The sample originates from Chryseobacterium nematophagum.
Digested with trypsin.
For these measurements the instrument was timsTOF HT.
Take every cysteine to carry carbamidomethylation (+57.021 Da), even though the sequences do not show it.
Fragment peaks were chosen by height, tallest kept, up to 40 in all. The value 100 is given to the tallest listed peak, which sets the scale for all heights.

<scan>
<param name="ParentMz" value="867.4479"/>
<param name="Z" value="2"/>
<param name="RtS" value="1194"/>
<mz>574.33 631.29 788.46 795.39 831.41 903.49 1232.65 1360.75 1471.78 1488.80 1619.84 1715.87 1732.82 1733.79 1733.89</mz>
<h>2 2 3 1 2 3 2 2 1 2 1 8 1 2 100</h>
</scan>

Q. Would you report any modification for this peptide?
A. No reportable modification.

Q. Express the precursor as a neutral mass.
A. 1732.881 Da, found by subtracting 1.00728 from the m/z and multiplying the difference by 2.

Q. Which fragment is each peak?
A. 574.33 = y5; 631.29 = b5; 788.46 = y7; 831.41 = b7; 903.49 = y8; 1232.65 = y11; 1360.75 = y12; 1471.78 = y13-NH3; 1488.80 = y13; 1619.84 = y14; 1733.89 = precursor

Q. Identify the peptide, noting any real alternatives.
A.
#1 NMQKETVDTLGNQKK (0.99)

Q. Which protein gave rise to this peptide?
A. MBL fold metallo-hydrolase (D1632_01375, A0A3M7LD35), residues 191 to 205.

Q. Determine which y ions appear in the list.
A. y5, y7, y8, y11, y12, y13 and y14.